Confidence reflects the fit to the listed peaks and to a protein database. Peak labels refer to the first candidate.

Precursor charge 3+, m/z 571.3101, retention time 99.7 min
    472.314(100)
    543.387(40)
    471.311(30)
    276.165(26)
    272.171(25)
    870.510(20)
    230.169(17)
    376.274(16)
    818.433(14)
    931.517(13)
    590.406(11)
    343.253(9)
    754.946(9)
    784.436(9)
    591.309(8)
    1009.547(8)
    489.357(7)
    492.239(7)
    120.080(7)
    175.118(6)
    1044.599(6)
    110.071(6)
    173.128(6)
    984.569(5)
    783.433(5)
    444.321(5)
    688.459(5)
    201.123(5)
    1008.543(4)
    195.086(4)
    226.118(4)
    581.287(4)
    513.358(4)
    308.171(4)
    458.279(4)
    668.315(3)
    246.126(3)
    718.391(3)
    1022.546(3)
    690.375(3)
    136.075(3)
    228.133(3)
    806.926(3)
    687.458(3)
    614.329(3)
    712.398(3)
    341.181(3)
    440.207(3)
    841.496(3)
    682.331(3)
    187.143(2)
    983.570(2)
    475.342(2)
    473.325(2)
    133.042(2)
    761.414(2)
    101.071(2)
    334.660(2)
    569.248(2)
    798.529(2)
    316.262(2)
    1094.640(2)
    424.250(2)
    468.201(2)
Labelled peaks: 175.118 -> y1+, 276.165 -> y2+, 492.239 -> y4+, 591.309 -> y5+, 690.375 -> y6+, 761.414 -> y7+, 818.433 -> y8+, 931.517 -> y9+, 1044.599 -> y10+, 806.926 -> y15++, 201.123 -> b2+, 668.315 -> b6+, 334.660 -> b6++, 1022.546 -> b10+, 173.128 -> a2+, 228.133 -> internal GAV, 308.171 -> internal IGH, 468.201 -> internal C(cam)IGH, 110.071 -> Imm-H, 133.042 -> Imm-C(cam)
Shortlist: {"VTC(cam)IGHIIGAVVTDTR": 0.99}
Molecular formula: C73H126N22O23S
Precursor mass error: -0.1 ppm
Matched intensity: 24%
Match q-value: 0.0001
Protein match: Xanthine dehydrogenase/oxidase (XDH, Q9MYW6)
Protein positions: 659-674
Taxon: Felis catus
Measured neutral mass: 1710.908 Da

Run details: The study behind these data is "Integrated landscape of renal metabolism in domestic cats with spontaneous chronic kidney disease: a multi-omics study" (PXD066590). In terms of species, the sample is from Felis catus. Experimental condition: material: kidney cortex. The proteins had been digested by trypsin. The instrument was Orbitrap Fusion Lumos.